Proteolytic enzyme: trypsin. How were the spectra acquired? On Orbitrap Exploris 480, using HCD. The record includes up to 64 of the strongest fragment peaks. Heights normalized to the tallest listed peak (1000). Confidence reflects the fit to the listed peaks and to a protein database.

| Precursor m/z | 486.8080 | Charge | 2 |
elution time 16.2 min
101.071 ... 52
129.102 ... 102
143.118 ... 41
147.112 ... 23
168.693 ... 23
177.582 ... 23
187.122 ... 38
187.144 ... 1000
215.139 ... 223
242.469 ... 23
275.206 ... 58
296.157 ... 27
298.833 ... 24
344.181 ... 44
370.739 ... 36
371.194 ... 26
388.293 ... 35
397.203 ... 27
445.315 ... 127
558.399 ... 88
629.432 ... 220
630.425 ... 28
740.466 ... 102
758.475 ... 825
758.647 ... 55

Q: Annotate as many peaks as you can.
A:
| m/z | ion |
|---|---|
| 187.144 | a2 |
| 758.475 | y7 |
| 215.139 | b2 |
| 629.432 | y6 |
| 445.315 | y4 |
| 129.102 | y1-H2O |
| 740.466 | y7-H2O |
| 558.399 | y5 |
| 275.206 | y2 |
| 344.181 | b3 |
| 370.739 | y7-H2O^2+ |
| 388.293 | y3 |
| 397.203 | b4-H2O |
| 371.194 | int(EALG) |
| 147.112 | y1 |

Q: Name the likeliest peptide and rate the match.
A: TIEALGLKK 0.99